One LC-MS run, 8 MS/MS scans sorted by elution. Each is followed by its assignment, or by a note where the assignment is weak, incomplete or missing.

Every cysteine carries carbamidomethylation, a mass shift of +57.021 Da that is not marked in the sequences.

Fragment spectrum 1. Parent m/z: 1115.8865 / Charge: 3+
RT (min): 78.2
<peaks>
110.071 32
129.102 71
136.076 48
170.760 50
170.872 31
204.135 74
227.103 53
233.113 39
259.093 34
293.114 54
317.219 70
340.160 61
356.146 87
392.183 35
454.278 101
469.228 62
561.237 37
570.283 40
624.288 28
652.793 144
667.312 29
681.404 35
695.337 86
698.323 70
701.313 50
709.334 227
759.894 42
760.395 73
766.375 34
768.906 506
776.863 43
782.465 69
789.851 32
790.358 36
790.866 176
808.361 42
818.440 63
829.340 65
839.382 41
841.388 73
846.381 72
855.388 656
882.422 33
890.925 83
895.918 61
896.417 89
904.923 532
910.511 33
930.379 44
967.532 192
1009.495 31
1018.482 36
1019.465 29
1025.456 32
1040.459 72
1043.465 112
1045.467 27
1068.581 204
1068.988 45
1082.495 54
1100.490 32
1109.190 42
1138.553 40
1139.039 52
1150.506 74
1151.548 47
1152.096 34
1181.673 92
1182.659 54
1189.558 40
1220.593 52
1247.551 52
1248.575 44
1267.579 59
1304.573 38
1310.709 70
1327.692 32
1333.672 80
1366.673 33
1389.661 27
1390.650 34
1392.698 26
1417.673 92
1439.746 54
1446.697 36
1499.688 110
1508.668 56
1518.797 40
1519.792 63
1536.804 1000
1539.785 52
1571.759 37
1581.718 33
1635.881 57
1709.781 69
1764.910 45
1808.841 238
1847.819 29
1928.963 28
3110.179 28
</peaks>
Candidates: {"KMGEDMHTIGFGIYEVPEELTGQTNIHLGK as its M+1 isotope": "99%"}
Molecular formula: C147H230N38O47S2 | Matched intensity: 74% | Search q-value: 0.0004
Fragment ions: {"110.071": "immonium H", "129.102": "y1-H2O", "136.076": "immonium Y", "204.135": "y2", "227.103": "PE internal", "259.093": "EE internal", "293.114": "YE internal", "317.219": "y3", "356.146": "PEE internal", "392.183": "YEV internal", "454.278": "y4", "469.228": "PEEL internal", "561.237": "b5", "624.288": "b11++", "652.793": "b12++", "681.404": "y6", "709.334": "b13++", "759.894": "y14-H2O++", "760.395": "y14-NH3++", "768.906": "y14++", "790.866": "b14++", "818.440": "y15++", "829.340": "b7", "846.381": "b15-H2O++", "855.388": "b15++", "895.918": "b16-H2O++", "896.417": "b16-NH3++", "904.923": "b16++", "910.511": "y8", "930.379": "b8", "967.532": "y9", "1025.456": "b9-H2O", "1043.465": "b9", "1068.581": "y10", "1082.495": "b19++", "1100.490": "b10", "1139.039": "b20++", "1181.673": "y11", "1189.558": "b21++", "1247.551": "b11", "1304.573": "b12", "1310.709": "y12", "1389.661": "a13", "1392.698": "y25++", "1417.673": "b13", "1439.746": "y13", "1518.797": "y14-H2O", "1519.792": "y14-NH3", "1536.804": "y14", "1635.881": "y15", "1709.781": "b15", "1764.910": "y16", "1808.841": "b16"}

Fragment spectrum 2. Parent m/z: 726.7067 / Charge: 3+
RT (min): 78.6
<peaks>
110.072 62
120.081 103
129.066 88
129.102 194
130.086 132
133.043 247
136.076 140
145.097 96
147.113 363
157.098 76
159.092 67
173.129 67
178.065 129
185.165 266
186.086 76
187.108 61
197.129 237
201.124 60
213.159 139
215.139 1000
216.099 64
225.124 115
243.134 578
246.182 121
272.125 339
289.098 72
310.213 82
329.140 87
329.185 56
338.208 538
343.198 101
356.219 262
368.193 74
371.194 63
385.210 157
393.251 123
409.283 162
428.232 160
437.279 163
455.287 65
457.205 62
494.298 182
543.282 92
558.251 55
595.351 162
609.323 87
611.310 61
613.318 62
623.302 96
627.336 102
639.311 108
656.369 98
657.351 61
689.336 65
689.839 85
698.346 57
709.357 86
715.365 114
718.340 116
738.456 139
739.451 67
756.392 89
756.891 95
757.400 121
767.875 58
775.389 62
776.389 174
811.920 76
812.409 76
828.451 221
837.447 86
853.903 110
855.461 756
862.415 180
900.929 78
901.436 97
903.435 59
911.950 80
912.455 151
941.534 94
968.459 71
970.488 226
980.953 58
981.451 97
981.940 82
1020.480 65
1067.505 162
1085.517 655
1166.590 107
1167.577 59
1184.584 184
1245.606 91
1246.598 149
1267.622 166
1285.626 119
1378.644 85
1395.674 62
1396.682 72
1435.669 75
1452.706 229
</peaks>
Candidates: {"EILVGDVGQT[-18.0106]VDDPYTTFVK": "90%"}
Molecular formula: C99H152N22O33 | Matched intensity: 69% | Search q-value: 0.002
Fragment ions: {"120.081": "immonium F", "129.102": "y1-H2O", "130.086": "y1-NH3", "136.076": "immonium Y", "147.113": "y1", "157.098": "VG internal", "185.165": "LV-CO internal", "186.086": "GQ internal", "197.129": "y3++", "213.159": "LV internal", "215.139": "a2", "225.124": "b2-H2O", "243.134": "b2", "246.182": "y2", "272.125": "VGD internal", "338.208": "b3-H2O", "356.219": "b3", "368.193": "VGQT[-18.0106] internal", "371.194": "y6-NH3++", "385.210": "LVGD internal", "393.251": "y3", "428.232": "y7++", "437.279": "b4-H2O", "455.287": "b4", "494.298": "y4", "595.351": "y5", "609.323": "b6-H2O", "627.336": "b6", "689.336": "y12-H2O++", "689.839": "y12-H2O++ isotope", "698.346": "y12++", "709.357": "PYTTFV internal", "718.340": "y13-NH3++", "767.875": "y14-NH3++", "776.389": "y14++", "837.447": "y7-H2O", "853.903": "y16-NH3++", "855.461": "y7", "862.415": "y16++", "903.435": "y17-NH3++", "911.950": "y17++", "912.455": "y17++ isotope", "970.488": "y8", "1067.505": "y9-H2O", "1085.517": "y9", "1184.584": "y10", "1267.622": "y11", "1378.644": "y12-NH3", "1395.674": "y12", "1396.682": "y12 isotope", "1435.669": "y13-NH3", "1452.706": "y13"}

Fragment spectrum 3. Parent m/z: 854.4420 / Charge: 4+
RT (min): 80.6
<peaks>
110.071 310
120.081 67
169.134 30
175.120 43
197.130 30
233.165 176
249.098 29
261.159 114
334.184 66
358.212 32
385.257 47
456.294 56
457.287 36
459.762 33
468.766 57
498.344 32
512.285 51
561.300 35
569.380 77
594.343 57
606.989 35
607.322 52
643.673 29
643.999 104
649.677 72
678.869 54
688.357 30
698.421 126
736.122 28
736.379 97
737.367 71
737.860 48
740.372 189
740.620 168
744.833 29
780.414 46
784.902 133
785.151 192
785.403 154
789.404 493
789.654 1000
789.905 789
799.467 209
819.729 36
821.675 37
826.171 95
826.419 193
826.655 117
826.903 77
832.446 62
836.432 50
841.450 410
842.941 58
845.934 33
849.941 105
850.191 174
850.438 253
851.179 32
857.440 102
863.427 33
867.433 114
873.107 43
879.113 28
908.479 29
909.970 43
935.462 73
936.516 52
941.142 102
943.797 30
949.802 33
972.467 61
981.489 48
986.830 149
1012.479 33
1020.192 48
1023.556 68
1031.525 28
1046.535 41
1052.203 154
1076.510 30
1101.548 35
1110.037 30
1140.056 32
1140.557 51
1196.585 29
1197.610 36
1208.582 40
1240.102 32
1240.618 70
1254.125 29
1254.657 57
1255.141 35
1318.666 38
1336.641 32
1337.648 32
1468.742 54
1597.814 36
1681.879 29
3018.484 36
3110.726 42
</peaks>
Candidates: {"IFPVHWQFGQLDQHPIDGYLSHTELAPLR": "99%"}
Molecular formula: C160H232N42O42 | Matched intensity: 71% | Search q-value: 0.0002
Fragment ions: {"110.071": "immonium H", "120.081": "immonium F", "169.134": "PV-CO internal", "175.120": "y1", "197.130": "PV internal", "233.165": "a2", "261.159": "b2", "358.212": "b3", "385.257": "y3", "456.294": "y4", "457.287": "b4", "459.762": "y8-H2O++", "468.766": "y8++", "512.285": "y9++", "561.300": "y15+++", "569.380": "y5", "594.343": "b5", "606.989": "y16+++", "607.322": "y16+++ isotope", "649.677": "y17+++", "678.869": "y12++", "698.421": "y6", "736.379": "y13++", "780.414": "b6", "789.404": "y27++++", "789.654": "y27++++ isotope", "789.905": "b13-H2O++", "799.467": "y7", "826.171": "y28++++", "826.419": "y28++++ isotope", "832.446": "y15-H2O++", "836.432": "y22+++", "841.450": "y15++", "849.941": "precursor-H2O++++", "850.191": "precursor-NH3++++", "850.438": "precursor-NH3++++ isotope", "867.433": "b14++", "879.113": "y23+++", "908.479": "b7", "909.970": "y16++", "936.516": "y8", "941.142": "y24+++", "986.830": "y25+++", "1023.556": "y9", "1031.525": "y18++", "1052.203": "y27+++", "1140.056": "b19++", "1140.557": "b19++ isotope", "1196.585": "b20++", "1240.102": "b21++", "1240.618": "b10", "1254.125": "y22++", "1468.742": "b12", "1681.879": "y15"}

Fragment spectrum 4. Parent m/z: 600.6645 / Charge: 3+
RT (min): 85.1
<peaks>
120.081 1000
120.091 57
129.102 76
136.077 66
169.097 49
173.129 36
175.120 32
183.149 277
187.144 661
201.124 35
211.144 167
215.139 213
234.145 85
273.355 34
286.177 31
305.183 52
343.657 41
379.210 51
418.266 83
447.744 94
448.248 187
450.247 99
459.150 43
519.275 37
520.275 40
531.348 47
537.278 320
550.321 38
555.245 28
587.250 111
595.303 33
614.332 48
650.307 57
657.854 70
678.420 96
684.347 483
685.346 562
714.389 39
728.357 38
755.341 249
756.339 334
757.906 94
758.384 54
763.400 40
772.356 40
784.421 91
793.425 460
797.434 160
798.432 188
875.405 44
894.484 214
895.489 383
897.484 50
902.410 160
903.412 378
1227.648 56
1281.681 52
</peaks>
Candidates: {"TLASLSPETSLFIIASK, carrying a sodium ion in place of a proton (+21.982 Da) at an undetermined site": "90%"}
Fragment ions: {"120.081": "immonium F", "129.102": "y1-H2O", "187.144": "a2", "201.124": "y4-NH3++", "215.139": "b2", "234.145": "y2", "286.177": "b3", "305.183": "y3", "418.266": "y4", "531.348": "y5", "614.332": "y11++", "657.854": "y12++", "678.420": "y6", "714.389": "y13++", "757.906": "y14++", "784.421": "y15-H2O++", "793.425": "y15++", "1227.648": "y11"}

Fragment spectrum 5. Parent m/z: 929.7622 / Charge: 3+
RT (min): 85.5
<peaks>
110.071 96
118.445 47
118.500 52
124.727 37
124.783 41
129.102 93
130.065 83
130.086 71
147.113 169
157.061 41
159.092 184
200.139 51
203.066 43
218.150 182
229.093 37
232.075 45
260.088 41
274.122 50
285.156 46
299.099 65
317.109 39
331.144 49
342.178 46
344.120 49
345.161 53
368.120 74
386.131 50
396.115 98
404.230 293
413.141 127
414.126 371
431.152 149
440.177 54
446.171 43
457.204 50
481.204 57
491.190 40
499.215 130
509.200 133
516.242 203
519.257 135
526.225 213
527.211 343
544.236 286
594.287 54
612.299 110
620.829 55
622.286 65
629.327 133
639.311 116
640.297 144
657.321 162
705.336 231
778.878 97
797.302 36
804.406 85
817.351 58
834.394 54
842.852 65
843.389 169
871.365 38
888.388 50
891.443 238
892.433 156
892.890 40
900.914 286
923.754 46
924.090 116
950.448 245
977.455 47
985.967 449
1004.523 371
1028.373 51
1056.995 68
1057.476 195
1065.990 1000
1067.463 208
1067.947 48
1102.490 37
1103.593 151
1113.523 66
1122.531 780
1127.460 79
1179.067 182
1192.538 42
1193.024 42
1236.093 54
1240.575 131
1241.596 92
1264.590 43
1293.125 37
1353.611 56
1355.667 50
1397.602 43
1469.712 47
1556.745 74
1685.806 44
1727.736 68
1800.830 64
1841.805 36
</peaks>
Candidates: {"SN[+0.9840]GGNLLCAVDESNDHVLSVWDWAK": "98%"}
Molecular formula: C120H179N33O42S | Matched intensity: 79% | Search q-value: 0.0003
Fragment ions: {"110.071": "immonium H", "129.102": "y1-H2O", "130.086": "y1-NH3", "147.113": "y1", "159.092": "immonium W", "200.139": "y2-H2O", "203.066": "b2", "218.150": "y2", "229.093": "GGN internal", "232.075": "CA internal", "260.088": "b3", "274.122": "LC internal", "285.156": "GNL internal", "299.099": "b4-H2O", "317.109": "b4", "331.144": "CAV internal", "342.178": "GGNL internal", "344.120": "N[+0.9840]GGN internal", "345.161": "LCA internal", "404.230": "y3", "413.141": "b5-H2O", "414.126": "b5-NH3", "431.152": "b5", "446.171": "CAVD internal", "516.242": "a6", "519.257": "y4", "526.225": "b6-H2O", "527.211": "b6-NH3", "544.236": "b6", "620.829": "y10++", "629.327": "a7", "639.311": "b7-H2O", "640.297": "b7-NH3", "657.321": "b7", "705.336": "y5", "778.878": "y13++", "804.406": "y6", "817.351": "b8", "834.394": "y14-H2O++", "842.852": "b16++", "871.365": "b9-NH3", "888.388": "b9", "891.443": "y7", "900.914": "y15++", "923.754": "precursor-H2O+++", "924.090": "precursor-NH3+++", "950.448": "y16++", "977.455": "y17-NH3++", "985.967": "y17++", "1004.523": "y8", "1057.476": "y18-NH3++", "1065.990": "y18++", "1102.490": "b11", "1103.593": "y9", "1113.523": "y19-H2O++", "1122.531": "y19++", "1179.067": "y20++", "1192.538": "b22++", "1236.093": "y21++", "1264.590": "y22++", "1355.667": "y11", "1469.712": "y12", "1556.745": "y13", "1685.806": "y14", "1800.830": "y15"}

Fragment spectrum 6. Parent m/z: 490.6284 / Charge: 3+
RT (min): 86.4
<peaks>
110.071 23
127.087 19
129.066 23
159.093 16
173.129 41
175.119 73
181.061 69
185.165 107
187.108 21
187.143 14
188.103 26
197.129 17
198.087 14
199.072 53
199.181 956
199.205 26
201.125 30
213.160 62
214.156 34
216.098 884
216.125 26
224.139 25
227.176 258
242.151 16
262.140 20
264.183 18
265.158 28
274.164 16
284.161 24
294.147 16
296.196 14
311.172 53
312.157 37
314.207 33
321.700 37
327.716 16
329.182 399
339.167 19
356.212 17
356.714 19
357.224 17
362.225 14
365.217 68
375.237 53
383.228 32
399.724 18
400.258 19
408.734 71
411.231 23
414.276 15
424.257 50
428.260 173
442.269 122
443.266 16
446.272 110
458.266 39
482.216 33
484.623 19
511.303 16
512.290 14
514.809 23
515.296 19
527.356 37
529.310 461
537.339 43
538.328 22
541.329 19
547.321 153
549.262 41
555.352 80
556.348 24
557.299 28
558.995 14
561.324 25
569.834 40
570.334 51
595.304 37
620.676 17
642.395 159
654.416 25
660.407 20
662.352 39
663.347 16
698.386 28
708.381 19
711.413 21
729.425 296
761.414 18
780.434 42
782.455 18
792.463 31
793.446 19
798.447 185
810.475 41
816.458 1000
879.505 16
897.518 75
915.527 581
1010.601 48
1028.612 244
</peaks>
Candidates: unknown

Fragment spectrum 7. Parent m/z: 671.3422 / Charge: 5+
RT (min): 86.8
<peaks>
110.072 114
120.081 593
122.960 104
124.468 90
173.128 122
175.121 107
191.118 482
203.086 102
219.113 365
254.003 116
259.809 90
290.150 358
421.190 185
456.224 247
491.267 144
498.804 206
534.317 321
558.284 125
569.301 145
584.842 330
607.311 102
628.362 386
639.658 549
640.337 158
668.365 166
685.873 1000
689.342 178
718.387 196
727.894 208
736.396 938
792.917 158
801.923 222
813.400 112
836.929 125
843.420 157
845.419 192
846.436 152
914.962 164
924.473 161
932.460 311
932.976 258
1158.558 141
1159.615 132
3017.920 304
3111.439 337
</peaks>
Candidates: {"AFAMIIDKLEEDISSSMTN[+0.9840]STAASRPPVTLR": "90%"}
Molecular formula: C143H238N38O50S2 | Matched intensity: 61% | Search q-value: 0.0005
Fragment ions: {"120.081": "immonium F", "175.121": "y1", "191.118": "a2", "203.086": "AM internal", "219.113": "b2", "290.150": "b3", "421.190": "b4", "491.267": "y14+++", "498.804": "y9++", "534.317": "y10++", "558.284": "b10-NH3++", "584.842": "y11++", "628.362": "y12++", "685.873": "y13++", "727.894": "y14-NH3++", "736.396": "y14++", "792.917": "y15-H2O++", "801.923": "y15++", "836.929": "y16-NH3++", "845.419": "y16++", "932.460": "y18++"}

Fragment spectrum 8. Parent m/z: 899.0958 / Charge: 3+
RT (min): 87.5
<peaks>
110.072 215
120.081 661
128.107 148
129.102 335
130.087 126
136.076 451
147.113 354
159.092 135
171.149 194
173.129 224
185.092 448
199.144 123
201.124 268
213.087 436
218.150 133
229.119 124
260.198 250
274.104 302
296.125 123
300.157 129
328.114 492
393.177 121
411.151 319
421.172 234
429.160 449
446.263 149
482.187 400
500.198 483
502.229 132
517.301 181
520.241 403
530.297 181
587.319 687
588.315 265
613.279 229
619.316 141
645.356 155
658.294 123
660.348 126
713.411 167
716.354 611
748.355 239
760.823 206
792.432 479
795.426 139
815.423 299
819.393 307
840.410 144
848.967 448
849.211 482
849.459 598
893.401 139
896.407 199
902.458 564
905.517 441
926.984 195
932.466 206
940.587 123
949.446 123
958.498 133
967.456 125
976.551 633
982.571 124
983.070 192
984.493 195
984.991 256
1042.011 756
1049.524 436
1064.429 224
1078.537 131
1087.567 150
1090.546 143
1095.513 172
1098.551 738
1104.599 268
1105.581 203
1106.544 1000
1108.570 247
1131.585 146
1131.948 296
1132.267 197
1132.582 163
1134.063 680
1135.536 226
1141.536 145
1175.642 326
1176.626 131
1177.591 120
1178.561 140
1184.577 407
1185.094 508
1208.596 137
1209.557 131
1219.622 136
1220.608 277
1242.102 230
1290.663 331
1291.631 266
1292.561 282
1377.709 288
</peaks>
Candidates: {"DPDTAIDDAQVELDAQALFQAGELK with a sodium ion in place of a proton (+21.982 Da) (unlocalised)": "90%"}
Fragment ions: {"120.081": "immonium F", "129.102": "y1-H2O", "130.087": "y1-NH3", "147.113": "y1", "185.092": "a2", "213.087": "b2", "260.198": "y2", "300.157": "AID internal", "328.114": "b3", "411.151": "b4-H2O", "429.160": "b4", "446.263": "y4", "482.187": "b5-H2O", "500.198": "b5", "517.301": "y5", "588.315": "y11++", "613.279": "b6", "645.356": "y6", "792.432": "y7", "905.517": "y8", "926.984": "y17++", "976.551": "y9", "984.493": "y18++", "984.991": "y18++ isotope", "1042.011": "y19++", "1087.567": "y10-NH3", "1098.551": "y20++", "1104.599": "y10", "1134.063": "y21++", "1175.642": "y11", "1184.577": "y22++", "1242.102": "y23++", "1290.663": "y12"}

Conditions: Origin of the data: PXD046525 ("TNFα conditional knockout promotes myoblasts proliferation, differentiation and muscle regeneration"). The sample derives from Mus musculus. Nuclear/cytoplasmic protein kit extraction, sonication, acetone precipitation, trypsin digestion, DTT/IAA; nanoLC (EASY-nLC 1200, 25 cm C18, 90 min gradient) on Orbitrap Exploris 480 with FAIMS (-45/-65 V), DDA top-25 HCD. Sample details: material: primary myoblasts; genotype: floxed control (Tnf flox); time: 2 days differentiation; extract: cytoplasmic protein fraction. Proteins were digested with trypsin. Spectra were acquired by HCD fragmentation; the instrument was Orbitrap Exploris 480.